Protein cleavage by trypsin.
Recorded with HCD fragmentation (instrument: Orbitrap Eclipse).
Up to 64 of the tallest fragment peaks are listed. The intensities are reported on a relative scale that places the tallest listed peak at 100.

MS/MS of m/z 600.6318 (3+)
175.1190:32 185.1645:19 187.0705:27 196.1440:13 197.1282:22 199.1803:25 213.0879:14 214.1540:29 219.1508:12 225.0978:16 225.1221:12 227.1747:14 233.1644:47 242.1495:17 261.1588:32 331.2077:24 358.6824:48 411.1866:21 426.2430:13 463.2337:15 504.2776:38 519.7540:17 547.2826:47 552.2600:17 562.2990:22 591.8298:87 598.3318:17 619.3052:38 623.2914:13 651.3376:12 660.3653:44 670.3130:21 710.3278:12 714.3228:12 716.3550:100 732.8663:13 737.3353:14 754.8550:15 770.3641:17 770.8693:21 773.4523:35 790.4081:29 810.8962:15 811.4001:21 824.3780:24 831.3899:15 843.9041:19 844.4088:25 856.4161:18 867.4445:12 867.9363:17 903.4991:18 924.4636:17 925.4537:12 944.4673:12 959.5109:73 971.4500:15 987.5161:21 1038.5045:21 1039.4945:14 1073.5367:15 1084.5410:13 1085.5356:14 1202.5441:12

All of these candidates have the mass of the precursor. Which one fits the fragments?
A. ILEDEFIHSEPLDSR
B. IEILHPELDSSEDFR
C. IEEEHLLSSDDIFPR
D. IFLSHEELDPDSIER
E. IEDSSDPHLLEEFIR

Selected: D, IFLSHEELDPDSIER.

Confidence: 0.99
Peak identities: 175.1190 -> y1, 504.2776 -> y4, 619.3052 -> y5, 716.3550 -> y6, 358.6824 -> y6 2+, 831.3899 -> y7, 944.4673 -> y8, 1202.5441 -> y10, 670.3130 -> y11 2+, 770.3641 -> y13 2+, 843.9041 -> y14 2+, 261.1588 -> b2, 598.3318 -> b5, 856.4161 -> b7, 1084.5410 -> b9, 233.1644 -> a2, 770.8693 -> y13 2+ isotope, 844.4088 -> y14 2+ isotope, 1085.5356 -> b9 isotope